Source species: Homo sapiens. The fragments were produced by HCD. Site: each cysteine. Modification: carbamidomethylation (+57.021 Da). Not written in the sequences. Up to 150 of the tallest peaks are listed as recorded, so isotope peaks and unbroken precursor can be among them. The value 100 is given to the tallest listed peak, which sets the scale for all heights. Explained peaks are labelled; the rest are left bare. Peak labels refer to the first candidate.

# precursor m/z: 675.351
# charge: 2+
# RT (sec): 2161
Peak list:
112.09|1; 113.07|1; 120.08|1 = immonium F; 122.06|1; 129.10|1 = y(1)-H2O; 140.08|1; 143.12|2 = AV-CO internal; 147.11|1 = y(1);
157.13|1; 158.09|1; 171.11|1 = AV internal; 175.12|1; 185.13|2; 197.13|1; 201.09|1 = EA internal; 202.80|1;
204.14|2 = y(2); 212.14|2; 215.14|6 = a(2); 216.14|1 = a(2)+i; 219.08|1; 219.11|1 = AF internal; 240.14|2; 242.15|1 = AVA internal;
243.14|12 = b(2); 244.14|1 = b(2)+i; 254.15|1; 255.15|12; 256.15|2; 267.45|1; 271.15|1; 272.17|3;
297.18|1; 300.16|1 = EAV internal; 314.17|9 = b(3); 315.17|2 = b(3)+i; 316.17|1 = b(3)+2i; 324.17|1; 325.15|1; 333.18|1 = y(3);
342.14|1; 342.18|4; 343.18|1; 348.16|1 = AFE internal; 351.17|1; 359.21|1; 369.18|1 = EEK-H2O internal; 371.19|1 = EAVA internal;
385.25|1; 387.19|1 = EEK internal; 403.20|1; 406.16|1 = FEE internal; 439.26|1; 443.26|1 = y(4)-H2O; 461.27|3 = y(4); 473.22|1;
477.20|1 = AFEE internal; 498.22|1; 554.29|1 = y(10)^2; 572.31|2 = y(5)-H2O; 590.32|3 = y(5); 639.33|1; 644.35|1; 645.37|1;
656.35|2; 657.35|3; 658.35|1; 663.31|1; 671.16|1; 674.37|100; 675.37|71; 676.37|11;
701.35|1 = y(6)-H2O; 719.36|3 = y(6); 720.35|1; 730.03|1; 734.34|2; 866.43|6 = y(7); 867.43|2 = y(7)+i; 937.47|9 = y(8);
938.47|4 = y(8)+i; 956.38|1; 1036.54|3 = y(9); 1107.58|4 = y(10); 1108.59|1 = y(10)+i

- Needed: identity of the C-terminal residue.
  K, that is, lysine.

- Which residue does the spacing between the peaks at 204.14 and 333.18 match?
  Delta = 129.04; match: glutamate (E) (residue mass 129.04).

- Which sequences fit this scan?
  {"LEAVAFEEKEGK": "secure"}

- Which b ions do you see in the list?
  b2 and b3.

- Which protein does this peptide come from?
  Tyrosine 3-monooxygenase (TH, P07101), residues 99 to 110.